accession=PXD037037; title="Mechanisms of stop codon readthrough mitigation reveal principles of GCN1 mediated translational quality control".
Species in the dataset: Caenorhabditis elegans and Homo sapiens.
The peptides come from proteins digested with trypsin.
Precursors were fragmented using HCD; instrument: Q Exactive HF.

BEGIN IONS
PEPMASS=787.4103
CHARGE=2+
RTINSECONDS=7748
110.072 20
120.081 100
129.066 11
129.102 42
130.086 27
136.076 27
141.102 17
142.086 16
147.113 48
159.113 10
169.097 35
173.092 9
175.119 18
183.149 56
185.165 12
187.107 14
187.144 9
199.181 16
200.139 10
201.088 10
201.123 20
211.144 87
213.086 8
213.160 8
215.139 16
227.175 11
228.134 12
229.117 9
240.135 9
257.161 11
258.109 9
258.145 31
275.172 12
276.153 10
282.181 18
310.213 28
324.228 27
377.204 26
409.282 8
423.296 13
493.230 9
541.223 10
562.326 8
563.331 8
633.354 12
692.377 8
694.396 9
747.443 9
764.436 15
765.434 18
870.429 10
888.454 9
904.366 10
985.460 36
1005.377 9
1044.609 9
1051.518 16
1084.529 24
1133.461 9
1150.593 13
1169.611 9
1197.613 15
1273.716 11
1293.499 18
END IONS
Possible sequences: {"DLERDLQDVITEK": 0.99}
Modified residues: none; Bonds covered: 7 of 12; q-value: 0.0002; Protein: Rho-associated protein kinase let-502 (let-502, P92199); Organism: Caenorhabditis elegans; Measured neutral mass: 1572.806 Da; Residues the ladder does not order: D1-L2, E3-Q7
Peak labels: y1 147.113, y1-18 129.102, b8 985.460, y2-18 258.145, y1-17 130.086, y3 377.204, b9 1084.529, a2 201.123, b10 1197.613, y2 276.153, b7 870.429, b2 229.117, b8(2+) 493.230, a10 1169.611